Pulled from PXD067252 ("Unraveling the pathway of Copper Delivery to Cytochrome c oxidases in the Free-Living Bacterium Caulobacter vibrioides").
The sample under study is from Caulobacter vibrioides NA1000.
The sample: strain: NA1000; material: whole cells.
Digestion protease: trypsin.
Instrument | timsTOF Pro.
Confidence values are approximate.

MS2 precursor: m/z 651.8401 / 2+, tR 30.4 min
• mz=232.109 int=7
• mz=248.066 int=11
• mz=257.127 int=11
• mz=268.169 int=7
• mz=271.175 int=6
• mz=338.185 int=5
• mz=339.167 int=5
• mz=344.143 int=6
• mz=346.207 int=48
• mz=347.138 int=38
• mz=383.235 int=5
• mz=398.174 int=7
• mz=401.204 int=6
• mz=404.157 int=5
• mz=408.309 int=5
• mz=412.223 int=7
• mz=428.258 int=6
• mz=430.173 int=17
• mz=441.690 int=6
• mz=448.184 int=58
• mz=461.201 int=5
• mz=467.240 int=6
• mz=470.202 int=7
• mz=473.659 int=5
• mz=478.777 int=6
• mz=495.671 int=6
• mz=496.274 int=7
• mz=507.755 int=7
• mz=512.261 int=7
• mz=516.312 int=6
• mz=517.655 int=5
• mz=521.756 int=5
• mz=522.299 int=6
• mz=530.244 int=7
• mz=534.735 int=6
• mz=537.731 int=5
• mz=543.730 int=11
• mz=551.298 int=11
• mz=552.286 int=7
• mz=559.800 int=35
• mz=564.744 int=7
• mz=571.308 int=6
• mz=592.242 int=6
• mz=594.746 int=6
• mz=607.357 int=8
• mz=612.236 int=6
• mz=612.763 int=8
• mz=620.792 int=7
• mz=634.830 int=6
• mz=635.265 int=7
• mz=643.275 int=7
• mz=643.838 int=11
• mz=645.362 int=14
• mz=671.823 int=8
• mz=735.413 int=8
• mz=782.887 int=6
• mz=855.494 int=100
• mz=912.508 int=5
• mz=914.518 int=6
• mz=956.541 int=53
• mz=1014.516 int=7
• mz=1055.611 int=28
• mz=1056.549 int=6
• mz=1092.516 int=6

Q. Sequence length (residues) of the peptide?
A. Length: 13 residues.

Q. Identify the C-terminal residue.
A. Lysine, K.

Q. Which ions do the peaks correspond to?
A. b2+ = 248.07 | y3-H2O+ = 271.18 | y4+ = 346.21 | b3+ = 347.14 | y9++ = 428.26 | b4-H2O+ = 430.17 | b4+ = 448.18 | y10++ = 478.78 | y6+ = 516.31 | y7+ = 645.36 | y9+ = 855.49 | y10+ = 956.54 | y11+ = 1055.61

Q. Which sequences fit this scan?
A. SC[Carbamidomethyl]VTPIEAVGAAK [99%]

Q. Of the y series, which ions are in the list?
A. y4, y6, y7, y9, y10 and y11.

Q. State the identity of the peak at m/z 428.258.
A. Peak at m/z 428.258, assigned y9++: the last 9 residues (PIEAVGAAK), charge 2+.

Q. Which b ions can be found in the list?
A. b2, b3 and b4.